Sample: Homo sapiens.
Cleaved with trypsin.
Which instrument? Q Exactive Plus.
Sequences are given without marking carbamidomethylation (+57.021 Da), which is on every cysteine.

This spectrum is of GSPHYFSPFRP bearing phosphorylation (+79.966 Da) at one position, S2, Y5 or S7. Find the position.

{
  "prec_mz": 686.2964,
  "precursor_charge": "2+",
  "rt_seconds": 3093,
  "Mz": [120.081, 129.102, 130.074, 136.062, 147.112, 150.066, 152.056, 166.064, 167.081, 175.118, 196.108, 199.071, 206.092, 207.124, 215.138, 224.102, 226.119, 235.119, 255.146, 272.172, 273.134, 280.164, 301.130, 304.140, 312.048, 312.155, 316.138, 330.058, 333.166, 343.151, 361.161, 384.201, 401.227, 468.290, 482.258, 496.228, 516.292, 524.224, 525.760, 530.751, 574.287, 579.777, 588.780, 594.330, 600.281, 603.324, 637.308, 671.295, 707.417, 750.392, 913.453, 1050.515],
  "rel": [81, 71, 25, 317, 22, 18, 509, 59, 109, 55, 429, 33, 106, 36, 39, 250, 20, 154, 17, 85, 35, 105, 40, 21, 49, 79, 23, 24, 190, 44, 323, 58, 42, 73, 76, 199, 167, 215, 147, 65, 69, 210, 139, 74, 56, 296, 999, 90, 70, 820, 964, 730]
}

Looking at y8++ at 525.760, y7 at 913.453 and y8 at 1050.515, the match is with S2, not with Y5. The ion evidence from y6 at 750.392, y7 at 913.453 and y8 at 1050.515 matches a modified S2 and not a modification on S7. With the modification at S2, the peptide reads GS[Phospho]PHYFSPFRP.

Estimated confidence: confident
What each peak is: 637.31 parent-H3PO4++, 913.45 y7, 750.39 y6, 1050.52 y8, 361.16 b4-H3PO4, 603.32 y5, 224.10 b3-H3PO4, 524.22 b5-H3PO4, 579.78 b10-H3PO4++, 516.29 y4, 235.12 internal PH, 525.76 y8++, 671.30 b6-H3PO4, 272.17 y2, 120.08 F immonium, 574.29 y9++, 401.23 y3-H2O, 301.13 internal HY, 207.12 internal PH-CO, 273.13 internal HY-CO, 255.15 y2-NH3